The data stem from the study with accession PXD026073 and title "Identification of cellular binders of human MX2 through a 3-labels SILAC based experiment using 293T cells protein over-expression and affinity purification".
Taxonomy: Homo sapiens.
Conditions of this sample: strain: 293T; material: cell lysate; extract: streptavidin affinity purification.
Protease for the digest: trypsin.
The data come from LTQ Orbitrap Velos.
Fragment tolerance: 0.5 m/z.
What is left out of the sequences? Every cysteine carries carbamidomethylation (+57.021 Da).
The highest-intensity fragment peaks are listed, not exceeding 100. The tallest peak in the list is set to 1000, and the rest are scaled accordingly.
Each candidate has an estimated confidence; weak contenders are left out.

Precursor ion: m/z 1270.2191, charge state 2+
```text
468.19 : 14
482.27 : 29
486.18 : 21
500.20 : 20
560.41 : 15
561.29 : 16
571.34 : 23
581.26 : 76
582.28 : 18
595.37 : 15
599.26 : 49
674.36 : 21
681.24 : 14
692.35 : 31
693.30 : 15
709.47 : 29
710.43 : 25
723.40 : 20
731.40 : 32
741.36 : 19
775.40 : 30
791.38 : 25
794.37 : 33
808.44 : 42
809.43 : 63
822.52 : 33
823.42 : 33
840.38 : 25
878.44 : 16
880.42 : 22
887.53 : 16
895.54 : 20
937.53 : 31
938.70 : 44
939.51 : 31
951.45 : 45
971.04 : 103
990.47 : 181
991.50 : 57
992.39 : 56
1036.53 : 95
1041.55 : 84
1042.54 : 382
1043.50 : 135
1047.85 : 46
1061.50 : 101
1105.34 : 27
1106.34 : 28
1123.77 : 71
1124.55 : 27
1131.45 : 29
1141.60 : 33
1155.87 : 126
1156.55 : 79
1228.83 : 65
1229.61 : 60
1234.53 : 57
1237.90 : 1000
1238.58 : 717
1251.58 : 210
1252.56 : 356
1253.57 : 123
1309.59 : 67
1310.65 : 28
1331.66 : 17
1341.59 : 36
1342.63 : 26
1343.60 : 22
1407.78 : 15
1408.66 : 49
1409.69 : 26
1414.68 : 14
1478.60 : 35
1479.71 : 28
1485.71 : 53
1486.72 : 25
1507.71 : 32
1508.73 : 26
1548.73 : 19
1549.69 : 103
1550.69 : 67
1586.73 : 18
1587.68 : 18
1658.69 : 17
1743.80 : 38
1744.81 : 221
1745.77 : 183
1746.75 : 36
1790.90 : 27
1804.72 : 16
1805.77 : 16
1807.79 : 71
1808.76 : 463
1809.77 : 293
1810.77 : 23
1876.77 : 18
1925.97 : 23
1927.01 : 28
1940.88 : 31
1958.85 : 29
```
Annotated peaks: y7 = 794.37 | y9 +PV = 990.47 | y10 +A = 1061.50 | y12 +TF = 1309.59 | y13 +V = 1408.66 | y14 +V = 1507.71 | y17 +PGM[Oxidation] = 1808.76 | y18^2 +K[Label:2H(4)] = 971.04 | y22^2 = 1155.87 | b5 = 486.18 | b6 +L = 599.26 | b7 +K[Label:2H(4)] = 731.40 | b11 = 1131.45 | b13 +VT = 1331.66 | b14 +F = 1478.60 | b15 +A = 1549.69 | b19 = 1958.85 | y17-18 = 1790.90 | a6 = 571.34 | y9 isotope = 991.50 | y12 isotope = 1310.65 | y13 isotope = 1409.69 | b14 isotope = 1479.71 | y14 isotope = 1508.73 | b15 isotope = 1550.69 | y17 isotope = 1809.77
Candidates, best first:
#1 VETGVLK[Label:2H(4)]PGM[Oxidation]VVTFAPVNVTTEVK[Label:2H(4)] (firm)
PTMs: a SILAC label on K7, oxidation on M10 and a SILAC label on K24
Molecular formula: C114H183[2H]8N27O35S
Calculated mass: 2538.4219 Da
Error: +0.7 ppm
Explained intensity: 27%
Bond coverage: 12 of 23
Neutral mass: 2538.424 Da